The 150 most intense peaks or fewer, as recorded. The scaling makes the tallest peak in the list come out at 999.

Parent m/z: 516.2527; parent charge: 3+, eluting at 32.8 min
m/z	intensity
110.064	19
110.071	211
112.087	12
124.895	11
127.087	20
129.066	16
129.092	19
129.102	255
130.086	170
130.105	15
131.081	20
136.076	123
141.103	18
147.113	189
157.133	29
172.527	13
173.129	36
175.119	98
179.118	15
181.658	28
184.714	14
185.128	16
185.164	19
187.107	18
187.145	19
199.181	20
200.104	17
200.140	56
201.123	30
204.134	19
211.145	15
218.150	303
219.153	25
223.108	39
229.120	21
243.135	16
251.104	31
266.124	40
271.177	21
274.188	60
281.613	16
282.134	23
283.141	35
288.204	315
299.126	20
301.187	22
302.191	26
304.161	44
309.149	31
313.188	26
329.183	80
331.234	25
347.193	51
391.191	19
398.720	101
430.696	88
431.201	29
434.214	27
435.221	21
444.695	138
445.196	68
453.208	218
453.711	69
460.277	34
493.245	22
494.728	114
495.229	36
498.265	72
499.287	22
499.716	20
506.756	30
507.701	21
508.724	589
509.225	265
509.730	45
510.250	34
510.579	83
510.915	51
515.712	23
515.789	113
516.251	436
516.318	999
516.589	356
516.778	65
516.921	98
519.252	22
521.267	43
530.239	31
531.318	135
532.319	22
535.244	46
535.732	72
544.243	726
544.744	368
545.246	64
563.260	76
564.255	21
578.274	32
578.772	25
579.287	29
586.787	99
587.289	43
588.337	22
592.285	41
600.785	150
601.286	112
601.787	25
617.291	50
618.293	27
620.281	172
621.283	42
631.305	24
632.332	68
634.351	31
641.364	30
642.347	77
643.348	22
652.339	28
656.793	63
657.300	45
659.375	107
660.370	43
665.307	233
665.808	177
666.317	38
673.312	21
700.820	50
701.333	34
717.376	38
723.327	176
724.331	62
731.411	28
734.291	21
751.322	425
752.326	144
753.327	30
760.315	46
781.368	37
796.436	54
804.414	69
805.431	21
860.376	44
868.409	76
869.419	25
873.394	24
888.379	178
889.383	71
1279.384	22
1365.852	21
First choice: RYNEGMHQAIEAK 99%
Modified residues: none | Monoisotopic mass: 1545.7358 Da | Intensity explained: 65% | Bond coverage: 10 of 12 | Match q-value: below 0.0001 | Protein: Protein translocase subunit SecA 1 (secA1, P9WGP5) | Protein's organism: Mycobacterium tuberculosis | Observed mass: 1545.736 Da
Annotated peaks:
110.07	H immonium
112.09	R-17 immonium
129.10	y(1)-18
130.09	y(1)-17
130.11	y(1)-18 isotope
136.08	Y immonium
147.11	y(1)
157.13	internal-AI-28
185.13	internal-AI
200.10	internal-QA
200.14	y(2)-18
201.12	y(2)-17
218.15	y(2)
219.15	y(2) isotope
243.14	internal-IE
266.12	internal-HQ
282.13	b(4)^2+
313.19	internal-QAI
329.18	y(3)-18
347.19	y(3)
398.72	y(7)^2+
434.21	b(3)
444.70	b(7)^2+
445.20	b(7)^2+ isotope
460.28	y(4)
499.72	b(8)-18^2+
508.72	b(8)^2+
509.23	b(8)^2+ isotope
509.73	b(8)^2+ 2nd isotope
510.25	p-18^3+
510.58	p-17^3+
510.92	p-17^3+ isotope
516.25	p^3+
516.59	p^3+ isotope
516.92	p^3+ 2nd isotope
531.32	y(5)
532.32	y(5) isotope
535.24	b(9)-18^2+
535.73	b(9)-17^2+
544.24	b(9)^2+
544.74	b(9)^2+ isotope
545.25	b(9)^2+ 2nd isotope
563.26	b(4)
592.29	a(5)
600.79	b(10)^2+
601.29	b(10)^2+ isotope
601.79	b(10)^2+ 2nd isotope
620.28	b(5)
621.28	b(5) isotope
641.36	y(6)-18
642.35	y(6)-17
643.35	y(6)-17 isotope
656.79	b(11)-17^2+
657.30	b(11)-17^2+ isotope
659.38	y(6)
665.31	b(11)^2+
665.81	b(11)^2+ isotope
700.82	b(12)^2+
723.33	a(6)
724.33	a(6) isotope
734.29	b(6)-17
751.32	b(6)
752.33	b(6) isotope
753.33	b(6) 2nd isotope
796.44	y(7)
888.38	b(7)
889.38	b(7) isotope

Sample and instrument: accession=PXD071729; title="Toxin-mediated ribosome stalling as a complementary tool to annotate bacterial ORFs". The sample was prepared from Mycobacterium tuberculosis H37Rv. The proteins underwent trypsin digestion. The instrument used was Orbitrap Eclipse.